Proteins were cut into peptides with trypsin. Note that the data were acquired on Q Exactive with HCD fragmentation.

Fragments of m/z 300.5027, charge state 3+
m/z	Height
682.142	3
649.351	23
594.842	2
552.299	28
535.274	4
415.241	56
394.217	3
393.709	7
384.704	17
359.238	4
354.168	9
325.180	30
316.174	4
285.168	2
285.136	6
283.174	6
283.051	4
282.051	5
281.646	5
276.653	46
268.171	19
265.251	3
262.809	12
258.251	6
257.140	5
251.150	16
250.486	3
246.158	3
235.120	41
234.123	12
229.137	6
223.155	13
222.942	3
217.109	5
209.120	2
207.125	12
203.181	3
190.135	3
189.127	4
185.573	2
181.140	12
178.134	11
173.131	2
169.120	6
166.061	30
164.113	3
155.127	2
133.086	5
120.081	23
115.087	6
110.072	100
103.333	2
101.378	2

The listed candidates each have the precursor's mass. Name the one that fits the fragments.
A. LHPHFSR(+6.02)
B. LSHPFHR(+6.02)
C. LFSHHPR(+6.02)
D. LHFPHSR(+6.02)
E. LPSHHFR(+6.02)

Candidate A, LHPHFSR(+6.02). The matched b and y ions number 9 for A, 2 for B, 4 for C, 6 for D and 2 for E.

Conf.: 99%
Fragment assignments:
| m/z | ion |
|---|---|
| 110.072 | immonium H |
| 415.241 | y3 |
| 276.653 | y4^2 |
| 235.120 | internal HP |
| 325.180 | y5^2 |
| 552.299 | y4 |
| 649.351 | y5 |
| 120.081 | immonium F |
| 268.171 | y2 |
| 384.704 | y6-H2O^2 |
| 251.150 | b2 |
| 223.155 | a2 |
| 181.140 | y1 |
| 262.809 | y6^3 |
| 207.125 | internal HP-CO |
| 393.709 | y6^2 |
| 285.136 | internal HF |
| 257.140 | internal HF-CO |
| 316.174 | y5-H2O^2 |
| 535.274 | y4-NH3 |
| 164.113 | y1-NH3 |